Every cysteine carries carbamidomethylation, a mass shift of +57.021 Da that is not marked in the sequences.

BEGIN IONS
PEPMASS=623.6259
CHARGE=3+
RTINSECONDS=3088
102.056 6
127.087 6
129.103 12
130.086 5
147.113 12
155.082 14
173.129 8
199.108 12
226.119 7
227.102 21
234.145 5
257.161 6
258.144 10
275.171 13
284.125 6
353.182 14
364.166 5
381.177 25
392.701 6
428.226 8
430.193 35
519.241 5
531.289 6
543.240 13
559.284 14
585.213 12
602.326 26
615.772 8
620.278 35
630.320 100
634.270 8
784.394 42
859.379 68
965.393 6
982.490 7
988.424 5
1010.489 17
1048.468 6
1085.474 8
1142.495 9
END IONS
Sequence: SRDSLAPGPEPQDEDQK (very strong)
PTMs: none; Elemental formula: C76H121N23O32; Calculated monoisotopic mass: 1867.8548 Da; Precursor error: +0.6 ppm; Explained intensity: 91%; From protein: Rho guanine nucleotide exchange factor 10 (ARHGEF10, O15013); Position in protein: 1229-1245; Taxon: Homo sapiens; Order not shown by the fragments: S1-L5, P11-Q12, E14-D15
Fragment matches:
immonium E: 102.06
int(PG-CO): 127.09
y1-H2O: 129.10
y1-NH3: 130.09
y1: 147.11
int(PG): 155.08
int(PE-CO): 199.11
int(PQ): 226.12
int(PE): 227.10
y2-H2O: 257.16
y2-NH3: 258.14
y2: 275.17
int(GPE): 284.13
int(PGPE): 381.18
b8²⁺: 392.70
y7²⁺: 430.19
y4: 519.24
a5: 531.29
y9²⁺: 543.24
b5: 559.28
int(PQDED): 585.21
a6: 602.33
y11²⁺: 620.28
b6: 630.32
y5: 634.27
b8: 784.39
y7: 859.38
a10: 982.49
y8: 988.42
b10: 1010.49
y9: 1085.47
y10: 1142.50

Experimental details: Taxon: Homo sapiens. The sample: material: cell line; strain: TOV112DR. Cleaved with trypsin. Fragment ions were generated by HCD.